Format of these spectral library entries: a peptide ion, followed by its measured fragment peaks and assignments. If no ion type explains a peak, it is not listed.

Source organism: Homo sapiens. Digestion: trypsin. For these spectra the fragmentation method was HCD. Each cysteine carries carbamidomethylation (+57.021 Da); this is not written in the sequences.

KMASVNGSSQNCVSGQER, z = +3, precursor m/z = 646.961
101.071, int 42 Q immonium
104.053, int 19 M immonium
133.042, int 43 C(cam) immonium
172.071, int 19 NG internal
175.118, int 69 y(1)
216.097, int 53 SQ internal
275.080, int 24 NC internal
304.160, int 56 y(2)
344.675, int 18 b(7)++
489.238, int 219 y(4)
499.268, int 24 b(5)-H2O
517.277, int 75 b(5)
530.238, int 48 y(9)-H2O++
552.756, int 46 b(11)++
559.244, int 24 y(5)-NH3
576.272, int 1000 y(5)
614.295, int 40 b(6)-NH3
631.323, int 59 b(6)
632.770, int 46 b(12)++
633.271, int 51 b(12)++ iso1
675.340, int 372 y(6)
688.349, int 38 b(7)
757.366, int 21 b(8)-H2O
775.378, int 105 b(8)
835.366, int 191 y(7)
844.403, int 40 b(9)-H2O
845.374, int 23 b(9)-NH3
862.404, int 64 b(9)
932.381, int 24 y(8)-NH3
949.409, int 154 y(8)
990.467, int 87 b(10)
1104.513, int 24 b(11)
Certainty: 0.99

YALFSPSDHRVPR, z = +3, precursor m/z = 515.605
110.071, int 104 H immonium
120.081, int 370 F immonium
136.075, int 1000 Y immonium
157.133, int 387 AL-CO internal
175.118, int 151 y(1)
185.127, int 241 AL internal
207.112, int 590 a(2)
235.107, int 525 b(2)
272.172, int 75 y(2)
332.702, int 654 y(5)++
348.189, int 116 b(3)
473.748, int 146 y(8)-NH3++
482.257, int 192 y(8)++
525.771, int 452 y(9)++
590.306, int 190 y(10)-H2O++
599.308, int 782 y(10)++
646.839, int 135 y(11)-H2O++
647.330, int 41 y(11)-NH3++
655.849, int 714 y(11)++
664.397, int 124 y(5)
691.367, int 305 y(12)++
Certainty: 0.99

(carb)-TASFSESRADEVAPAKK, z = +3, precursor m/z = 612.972
120.081, int 194 F immonium
129.102, int 360 y(1)-H2O
145.060, int 233 b(1)
147.112, int 110 y(1)
198.087, int 505 b(2)-H2O
200.139, int 83 AK internal
216.097, int 97 b(2)
275.134, int 83 a(3)
275.207, int 99 y(2)
285.118, int 327 b(3)-H2O
297.191, int 190 PAK internal
303.129, int 127 b(3)
432.187, int 80 b(4)-H2O
443.296, int 347 y(4)
514.333, int 100 y(5)
586.325, int 254 y(11)++
607.295, int 68 parent-NH3+++
650.844, int 173 y(12)++
694.359, int 1000 y(13)++
767.893, int 641 y(14)++
802.406, int 107 y(15)-H2O++
811.409, int 965 y(15)++
846.927, int 664 y(16)++
Certainty: 0.99

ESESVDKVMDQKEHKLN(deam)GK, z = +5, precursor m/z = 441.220
102.055, int 399 a(1)
104.053, int 128 M immonium
110.071, int 67 H immonium
129.102, int 1000 y(1)-H2O
130.086, int 105 y(1)-NH3
147.112, int 282 y(1)
186.123, int 62 y(2)-H2O
187.107, int 106 y(2)-NH3
189.087, int 171 a(2)
199.071, int 240 b(2)-H2O
204.134, int 445 y(2)
217.081, int 111 b(2)
319.160, int 74 y(3)
343.197, int 61 VDK internal
349.202, int 74 y(6)++
361.536, int 70 y(9)+++
432.246, int 86 y(4)
519.282, int 53 y(13)+++
557.621, int 154 y(14)+++
599.314, int 90 y(10)++
664.833, int 136 y(11)++
714.368, int 87 y(12)++
Certainty: 0.99